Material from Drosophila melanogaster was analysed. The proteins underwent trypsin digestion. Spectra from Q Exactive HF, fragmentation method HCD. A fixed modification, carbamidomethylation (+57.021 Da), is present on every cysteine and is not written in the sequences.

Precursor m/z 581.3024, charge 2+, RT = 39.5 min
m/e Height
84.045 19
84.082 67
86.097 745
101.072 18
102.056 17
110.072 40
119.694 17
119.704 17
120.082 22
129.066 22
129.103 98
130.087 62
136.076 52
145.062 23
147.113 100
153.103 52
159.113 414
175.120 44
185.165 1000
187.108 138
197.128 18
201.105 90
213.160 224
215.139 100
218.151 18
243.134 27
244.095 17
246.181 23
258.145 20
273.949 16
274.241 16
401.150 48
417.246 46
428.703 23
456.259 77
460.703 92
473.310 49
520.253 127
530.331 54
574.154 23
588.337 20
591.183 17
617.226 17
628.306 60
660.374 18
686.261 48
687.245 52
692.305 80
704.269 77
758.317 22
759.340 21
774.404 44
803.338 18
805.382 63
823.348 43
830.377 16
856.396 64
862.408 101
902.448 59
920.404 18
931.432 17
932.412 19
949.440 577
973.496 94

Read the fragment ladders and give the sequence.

The precursor at m/z 581.3024 with charge 2+ has a neutral mass of 1160.590 Da.

y-ion ladder, read starting at the C-terminus, from H2O plus a proton (19.018):
y1 147.113: +128.095 = K
y2 246.181: +99.068 = V
y4 473.310: +227.129 = perhaps A + R, or L/I + N, or Q + V (order unknown)
y5 588.337: +115.027 = D
y7 805.382: +217.045 = perhaps C(+57.02) + G (order unknown)
y8 862.408: +57.026 = G
y9 949.440: +87.032 = S
Between the last y ion and the whole peptide (MH+): 212.16 = perhaps L/I + V (order unknown)

Beginning at a proton (1.007), read the b ions from the N-terminus:
b2 213.160: +212.153 = perhaps L/I + V (order unknown)
b(n) 803.338: +590.178 = an open gap
Taking water and the last b ion from MH+ leaves 340.25 = an open gap

From b 803.338, y 473.310 and the neutral mass: 114.04 = N
From b 803.338, y 246.181 and the neutral mass: 113.09 = L/I

That gives <212.153>SG<217.045>DNLVK; these steps do not settle the rest. Read L as L or I.

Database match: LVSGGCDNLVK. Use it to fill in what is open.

212.153 Da is LV, whose residues add up to 212.152.
217.045 Da is GC[+57.0215], whose residues add up to 217.052.
Its calculated mass is 1160.586 Da, and the precursor gives 1160.590.

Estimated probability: 99%
Labelled peaks: 84.08 [imm K-NH3], 86.10 [imm L/I], 129.10 [y1-H2O], 130.09 [y1-NH3], 145.06 [int SG], 147.11 [y1], 159.11 [int VS-CO], 185.17 [a2], 187.11 [int VS], 213.16 [b2], 246.18 [y2], 473.31 [y4], 588.34 [y5], 803.34 [b8], 805.38 [y7], 862.41 [y8], 931.43 [y9-H2O], 932.41 [y9-NH3], 949.44 [y9]